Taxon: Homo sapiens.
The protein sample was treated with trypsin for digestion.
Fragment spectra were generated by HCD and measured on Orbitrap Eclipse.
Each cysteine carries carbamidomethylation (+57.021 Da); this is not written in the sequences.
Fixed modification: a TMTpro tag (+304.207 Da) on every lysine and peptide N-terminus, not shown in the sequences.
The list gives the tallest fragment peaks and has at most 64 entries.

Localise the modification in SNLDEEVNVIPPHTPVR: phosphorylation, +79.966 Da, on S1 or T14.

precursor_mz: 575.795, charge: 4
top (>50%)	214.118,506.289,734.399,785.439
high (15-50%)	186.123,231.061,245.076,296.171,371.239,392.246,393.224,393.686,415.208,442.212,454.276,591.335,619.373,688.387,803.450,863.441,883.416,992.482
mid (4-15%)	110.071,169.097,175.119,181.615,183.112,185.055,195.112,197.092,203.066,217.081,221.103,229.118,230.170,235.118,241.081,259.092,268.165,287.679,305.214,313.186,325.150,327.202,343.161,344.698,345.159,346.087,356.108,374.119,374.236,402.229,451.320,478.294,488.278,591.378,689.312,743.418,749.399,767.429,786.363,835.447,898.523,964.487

Judged by y7^2+ at 442.212, b2 at 506.289 and b4 at 734.399, the fit is to T14 and not to S1. T14 is the modified position, so the peptide reads SNLDEEVNVIPPHT[Phospho]PVR.

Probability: 99%
Annotated peaks: immonium H at 110.071 | y1 at 175.119 | y3^2+ at 186.123 | internal PP at 195.112 | internal VN at 214.118 | internal DE-CO at 217.081 | internal LD at 229.118 | internal PH at 235.118 | internal EE-H2O at 241.081 | internal DE at 245.076 | internal EE at 259.092 | y5-H3PO4^2+ at 296.171 | cleaved tag at 305.214 | internal VNV at 313.186 | internal NVI at 327.202 | internal NLD at 343.161 | y6-H3PO4^2+ at 344.698 | y5^2+ at 345.159 | internal DEE-H2O at 356.108 | y3 at 371.239 | internal DEE at 374.119 | b1 at 392.246 | y7-H3PO4^2+ at 393.224 | y6^2+ at 393.686 | y7^2+ at 442.212 | y4-H3PO4 at 454.276 | a2 at 478.294 | b2-H2O at 488.278 | b2 at 506.289 | y5-H3PO4 at 591.335 | a3 at 591.378 | b3 at 619.373 | y6-H3PO4 at 688.387 | y5 at 689.312 | b4 at 734.399 | y7-H3PO4 at 785.439 | y6 at 786.363 | a5 at 835.447 | b5 at 863.441 | y7 at 883.416 | y8-H3PO4 at 898.523 | a6 at 964.487 | b6 at 992.482